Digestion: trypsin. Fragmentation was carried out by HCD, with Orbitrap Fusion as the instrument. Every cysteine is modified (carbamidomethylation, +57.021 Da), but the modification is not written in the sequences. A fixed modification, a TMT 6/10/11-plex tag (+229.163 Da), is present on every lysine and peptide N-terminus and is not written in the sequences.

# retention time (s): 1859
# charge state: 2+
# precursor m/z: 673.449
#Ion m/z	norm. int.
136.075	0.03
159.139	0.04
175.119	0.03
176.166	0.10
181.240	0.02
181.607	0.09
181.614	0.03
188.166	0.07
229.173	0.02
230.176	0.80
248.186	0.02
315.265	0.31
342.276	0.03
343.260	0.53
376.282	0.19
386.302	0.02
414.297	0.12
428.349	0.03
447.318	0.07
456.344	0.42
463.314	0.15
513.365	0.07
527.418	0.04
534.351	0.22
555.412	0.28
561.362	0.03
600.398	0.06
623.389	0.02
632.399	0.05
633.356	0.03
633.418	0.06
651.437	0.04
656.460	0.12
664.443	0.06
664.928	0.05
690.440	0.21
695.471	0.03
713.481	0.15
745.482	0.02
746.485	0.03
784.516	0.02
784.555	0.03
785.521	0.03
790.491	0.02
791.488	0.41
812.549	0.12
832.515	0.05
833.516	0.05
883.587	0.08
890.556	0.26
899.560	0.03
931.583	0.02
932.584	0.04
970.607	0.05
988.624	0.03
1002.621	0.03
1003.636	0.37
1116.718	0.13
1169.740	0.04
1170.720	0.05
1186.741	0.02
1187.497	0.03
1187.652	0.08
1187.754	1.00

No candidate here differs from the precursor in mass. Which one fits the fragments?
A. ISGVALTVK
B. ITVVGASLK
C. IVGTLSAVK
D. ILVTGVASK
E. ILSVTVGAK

Best fit: D
Matching b and y ions: 4 for A, 4 for B, 8 for C, 16 for D and 8 for E.

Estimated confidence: 99%
Ions assigned:
a(1)+ 315.265
b(1)+ 343.260
y(1)+ 376.282
a(2)+ 428.349
b(2)+ 456.344
y(2)+ 463.314
a(3)+ 527.418
y(3)+ 534.351
b(3)+ 555.412
y(4)+ 633.418
b(4)+ 656.460
p-H2O++ 664.443
p-NH3++ 664.928
y(5)+ 690.440
b(5)-H2O+ 695.471
b(5)+ 713.481
a(6)+ 784.555
y(6)+ 791.488
b(6)+ 812.549
b(7)+ 883.587
y(7)+ 890.556
b(8)+ 970.607
y(8)+ 1003.636